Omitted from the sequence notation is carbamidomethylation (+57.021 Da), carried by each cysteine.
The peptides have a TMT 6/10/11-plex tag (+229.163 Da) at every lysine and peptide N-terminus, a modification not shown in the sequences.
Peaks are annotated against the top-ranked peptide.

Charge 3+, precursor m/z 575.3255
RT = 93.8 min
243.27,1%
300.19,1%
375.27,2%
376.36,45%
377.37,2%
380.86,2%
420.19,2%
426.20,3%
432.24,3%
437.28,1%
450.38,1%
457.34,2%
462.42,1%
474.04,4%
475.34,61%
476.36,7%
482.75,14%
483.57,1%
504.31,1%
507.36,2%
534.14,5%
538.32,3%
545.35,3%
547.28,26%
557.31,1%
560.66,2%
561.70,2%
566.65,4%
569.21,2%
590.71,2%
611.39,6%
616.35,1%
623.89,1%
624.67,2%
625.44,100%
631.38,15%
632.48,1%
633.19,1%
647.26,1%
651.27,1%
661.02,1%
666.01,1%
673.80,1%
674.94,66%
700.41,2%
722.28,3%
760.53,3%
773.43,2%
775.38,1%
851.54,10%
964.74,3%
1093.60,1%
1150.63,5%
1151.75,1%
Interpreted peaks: 376.36: y1, 475.34: y2, 631.38: y4, 760.53: y5, 722.28: b5, 851.54: b6, 426.20: b6++, 964.74: b7, 482.75: b7++, 547.28: b8++, 1150.63: b9, 625.44: b10++, 674.94: b11++, 474.04: b7-H2O++, 538.32: b8-H2O++, 377.37: y1 13C, 476.36: y2 13C, 632.48: y4 13C, 1151.75: b9 13C
Top candidate: NYSGAELEGVVK [tentative, 50%] / NYSGAEIEGVVK [tentative, 50%]
Neutral mass: 1722.955 Da

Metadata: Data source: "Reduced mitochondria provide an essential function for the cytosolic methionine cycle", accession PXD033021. The sample is from Paratrimastix pyriformis. Experimental condition: material: cells; tmt channels: differential centrifugation subcellular fractions (LOPIT). Proteolytic enzyme: trypsin. MS/MS on Orbitrap Fusion, fragmentation by CID. Low-resolution MS/MS; allow 0.5 m/z on fragment masses.